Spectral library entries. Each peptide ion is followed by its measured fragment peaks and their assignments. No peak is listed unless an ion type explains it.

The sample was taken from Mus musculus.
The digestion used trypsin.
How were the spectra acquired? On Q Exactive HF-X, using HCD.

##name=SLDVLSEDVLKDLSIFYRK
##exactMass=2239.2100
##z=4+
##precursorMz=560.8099
#m/z intensity assignment
173.13 100 a2
185.16 14 int. VL-CO
187.11 57 int. DV-CO
201.12 26 b2
213.16 7 int. VL
215.10 20 int. DV
217.08 3 int. SE
229.12 3 int. LD
307.18 2 y4(2+)
316.15 18 b3
328.19 5 int. LDV
332.11 7 int. SED
363.72 2 y5(2+)
415.22 2 b4
431.18 7 int. SEDV
445.19 4 int. LSED
466.28 6 y3
571.64 3 y14(3+)
613.35 17 y4
641.88 3 y10(2+)
642.38 4 y10(2+) M+1
691.41 3 y11(2+)
691.91 3 y11(2+) M+1
726.43 6 y5
748.93 5 y12(2+)
813.46 18 y6
856.96 24 y14(2+)
913.50 20 y15(2+)
926.54 7 y7
1024.55 2 y8-NH3
1041.57 13 y8
1169.66 8 y9
1282.75 6 y10
Match confidence: 99%